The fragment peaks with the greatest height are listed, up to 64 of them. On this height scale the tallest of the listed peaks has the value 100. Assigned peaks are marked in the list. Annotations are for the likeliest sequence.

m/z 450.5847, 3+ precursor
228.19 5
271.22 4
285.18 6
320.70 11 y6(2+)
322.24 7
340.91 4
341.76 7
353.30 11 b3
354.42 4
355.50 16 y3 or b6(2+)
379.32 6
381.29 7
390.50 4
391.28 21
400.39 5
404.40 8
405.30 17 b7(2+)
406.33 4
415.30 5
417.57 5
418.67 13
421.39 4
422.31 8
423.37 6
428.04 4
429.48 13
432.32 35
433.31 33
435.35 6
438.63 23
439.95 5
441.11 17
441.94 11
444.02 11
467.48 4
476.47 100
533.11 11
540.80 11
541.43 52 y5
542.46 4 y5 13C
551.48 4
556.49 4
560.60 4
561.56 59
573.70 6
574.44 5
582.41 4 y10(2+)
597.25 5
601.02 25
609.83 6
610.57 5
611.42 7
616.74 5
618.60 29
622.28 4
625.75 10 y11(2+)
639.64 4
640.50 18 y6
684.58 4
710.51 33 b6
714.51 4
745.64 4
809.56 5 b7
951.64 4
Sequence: VSR[Label:13C(6)15N(4)]EDIVSVAEK[Label:13C(6)15N(2)]
Conf.: very high
Mods: a heavy SILAC label on R3 and a heavy SILAC label on K12
Formula: C44[13C]12H98N10[15N]6O21
Theoretical neutral mass: 1348.7317 Da
Error: +0.4 ppm
Share of listed intensity explained: 23%
Bond coverage: 5 of 11
From protein: Uncharacterized protein (NWMN_1187, A0A0H3KCG1)
Species: Staphylococcus aureus
Precursor neutral mass: 1348.732 Da
Order taken from the database: E4-I6, S8-K12

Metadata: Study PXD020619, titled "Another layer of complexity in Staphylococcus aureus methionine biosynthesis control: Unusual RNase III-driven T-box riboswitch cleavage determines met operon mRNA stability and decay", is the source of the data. This one is from Staphylococcus aureus subsp. aureus str. Newman. The protease used was trypsin. Fragmented by CID. MS2 resolution: low (0.5 m/z tolerance).